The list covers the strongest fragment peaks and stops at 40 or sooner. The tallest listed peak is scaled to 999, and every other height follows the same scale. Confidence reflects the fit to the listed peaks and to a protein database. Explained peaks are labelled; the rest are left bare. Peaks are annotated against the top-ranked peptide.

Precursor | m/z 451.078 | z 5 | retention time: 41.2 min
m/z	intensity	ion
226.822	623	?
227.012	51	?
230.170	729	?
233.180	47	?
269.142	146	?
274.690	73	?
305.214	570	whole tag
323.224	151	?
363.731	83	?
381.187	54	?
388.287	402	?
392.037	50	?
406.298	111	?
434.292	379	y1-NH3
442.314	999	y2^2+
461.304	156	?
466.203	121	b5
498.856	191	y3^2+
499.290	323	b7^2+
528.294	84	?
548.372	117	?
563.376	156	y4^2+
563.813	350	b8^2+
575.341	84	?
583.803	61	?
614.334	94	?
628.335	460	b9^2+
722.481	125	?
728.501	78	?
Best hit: AAEHGVK[+304.2071]EEIK[+304.2071]K[+304.2071]
Match confidence: good, 85%
Chemical formula: C82[13C]21H174N20[15N]6O28 | Matched intensity: 52% | Backbone bonds with an ion: 5 of 11 | Source protein: succinate dehydrogenase (sdhA, Q6MRQ0) | Protein positions: 479-490 | Precursor neutral mass: 2250.354 Da | Residues the ladder does not order: A1-G5, V6-K7

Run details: Proteins were subjected to digestion with trypsin. Instrument used: Orbitrap Fusion Lumos.